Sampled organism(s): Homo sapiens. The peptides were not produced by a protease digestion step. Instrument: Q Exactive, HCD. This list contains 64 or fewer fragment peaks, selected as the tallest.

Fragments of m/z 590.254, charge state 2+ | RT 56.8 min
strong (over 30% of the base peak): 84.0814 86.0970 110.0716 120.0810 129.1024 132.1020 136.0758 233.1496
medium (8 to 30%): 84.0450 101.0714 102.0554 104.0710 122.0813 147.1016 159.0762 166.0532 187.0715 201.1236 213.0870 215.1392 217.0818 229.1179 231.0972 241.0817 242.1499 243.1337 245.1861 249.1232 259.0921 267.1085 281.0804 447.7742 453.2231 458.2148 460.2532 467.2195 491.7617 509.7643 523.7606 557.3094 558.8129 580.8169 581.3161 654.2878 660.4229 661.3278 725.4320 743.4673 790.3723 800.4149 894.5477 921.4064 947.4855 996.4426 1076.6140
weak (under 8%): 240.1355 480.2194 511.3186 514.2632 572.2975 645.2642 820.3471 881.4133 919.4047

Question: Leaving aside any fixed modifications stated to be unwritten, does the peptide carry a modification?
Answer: Yes (oxidation on M9).

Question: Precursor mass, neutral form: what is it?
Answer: M = (m/z − 1.00728) × 2 = 1178.493 Da.

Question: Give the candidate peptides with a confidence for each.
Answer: EEYLHLNDM(ox) 0.99

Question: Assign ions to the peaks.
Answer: 166.0532: y1, 281.0804: y2, 645.2642: y5, 921.4064: y7, 259.0921: b2, 217.0818: y2-CH4SO, 241.0817: b2-H2O, 654.2878: b5-H2O, 881.4133: b7-H2O, 996.4426: b8-H2O, 102.0554: a1, 231.0972: a2, 480.2194: internal HLND, 84.0450: imm(E-H2O), 86.0970: imm(L/I), 110.0716: imm(H), 136.0758: imm(Y)

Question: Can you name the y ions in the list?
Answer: y1, y2, y5 and y7.

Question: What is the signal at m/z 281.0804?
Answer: The peak at m/z 281.0804 is the ion y2, which here means the last 2 residues (DM), charge 1+.

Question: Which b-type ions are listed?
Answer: b2.

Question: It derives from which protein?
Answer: Eukaryotic translation initiation factor 4 gamma 1 (EIF4G1, Q04637), residues 1251 to 1259.